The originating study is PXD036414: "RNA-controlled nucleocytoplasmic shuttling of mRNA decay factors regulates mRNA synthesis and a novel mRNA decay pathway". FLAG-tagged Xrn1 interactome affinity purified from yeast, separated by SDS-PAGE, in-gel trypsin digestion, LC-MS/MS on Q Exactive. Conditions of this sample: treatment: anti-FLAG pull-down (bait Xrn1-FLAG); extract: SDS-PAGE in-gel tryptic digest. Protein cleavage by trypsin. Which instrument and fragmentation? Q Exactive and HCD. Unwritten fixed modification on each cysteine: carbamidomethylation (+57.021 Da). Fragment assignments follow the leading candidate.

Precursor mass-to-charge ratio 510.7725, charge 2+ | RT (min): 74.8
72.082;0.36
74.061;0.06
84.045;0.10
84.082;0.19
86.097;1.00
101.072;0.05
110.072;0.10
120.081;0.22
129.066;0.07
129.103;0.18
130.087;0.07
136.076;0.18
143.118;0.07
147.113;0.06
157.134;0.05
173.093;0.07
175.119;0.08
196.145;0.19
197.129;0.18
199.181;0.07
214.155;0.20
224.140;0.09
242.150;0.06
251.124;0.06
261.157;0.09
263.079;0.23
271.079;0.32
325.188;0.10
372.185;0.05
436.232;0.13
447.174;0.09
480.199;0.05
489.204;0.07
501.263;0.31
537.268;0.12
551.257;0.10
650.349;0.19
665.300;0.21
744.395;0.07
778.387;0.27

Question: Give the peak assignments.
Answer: Imm-V at 72.082, Imm-E-H2O at 84.045, Imm-K-NH3 at 84.082, Imm-L/I at 86.097, Imm-F at 120.081, y1-H2O at 129.103, y1-NH3 at 130.087, y1 at 147.113, a2 at 173.093, int(AAV) at 242.150, y2 at 261.157, y3-H2O at 372.185, y4 at 537.268, y5 at 650.349

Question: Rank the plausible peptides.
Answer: EAAVLFENK, 0.90; or QILNDFNR picked at isotope +1, 0.05
More than one sequence is compatible with the scan.

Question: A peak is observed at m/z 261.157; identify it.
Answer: At m/z 261.157 the ion is y2, which denotes the last 2 residues (NK), charge 1+.

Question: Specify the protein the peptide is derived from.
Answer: BTB/POZ domain-containing protein YLR108C (YLR108C, Q12259), residues 354 to 362.

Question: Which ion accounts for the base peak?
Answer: m/z 86.097 is due to Imm-L/I, that is, the immonium ion of leucine or isoleucine.

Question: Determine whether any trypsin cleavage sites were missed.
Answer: No missed cleavages.